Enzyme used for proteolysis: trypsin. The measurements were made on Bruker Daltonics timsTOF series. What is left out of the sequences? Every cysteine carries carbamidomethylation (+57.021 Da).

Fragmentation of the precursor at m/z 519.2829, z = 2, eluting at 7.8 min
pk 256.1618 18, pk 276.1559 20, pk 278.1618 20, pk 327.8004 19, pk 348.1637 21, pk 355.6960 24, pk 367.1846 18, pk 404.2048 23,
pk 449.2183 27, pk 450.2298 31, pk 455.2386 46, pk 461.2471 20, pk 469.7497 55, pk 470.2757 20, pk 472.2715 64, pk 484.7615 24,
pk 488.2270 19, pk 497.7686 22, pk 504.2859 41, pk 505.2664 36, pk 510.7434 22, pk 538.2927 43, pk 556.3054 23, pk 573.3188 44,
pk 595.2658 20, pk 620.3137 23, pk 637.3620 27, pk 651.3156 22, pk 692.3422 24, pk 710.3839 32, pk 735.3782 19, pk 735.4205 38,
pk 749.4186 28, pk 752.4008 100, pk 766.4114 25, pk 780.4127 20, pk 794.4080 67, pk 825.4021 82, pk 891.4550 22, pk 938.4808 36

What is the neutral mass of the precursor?
Neutral mass = 2 × (m/z − 1.00728) = 1036.551 Da.

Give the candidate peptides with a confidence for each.
VIDHTPVEK
Probability correct: 0.99

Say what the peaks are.
- y2, 276.1559
- y5-H2O²⁺, 278.1618
- y6²⁺, 355.6960
- y7-H2O²⁺, 404.2048
- y8²⁺, 469.7497
- y4, 472.2715
- y5-NH3, 556.3054
- y5, 573.3188
- y6, 710.3839
- y7, 825.4021
- b8, 891.4550
- y8, 938.4808

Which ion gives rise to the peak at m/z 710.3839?
The peak at m/z 710.3839 is assigned to y6, which represents the last 6 residues (HTPVEK), charge 1+.

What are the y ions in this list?
y2, y4, y5, y6, y7 and y8.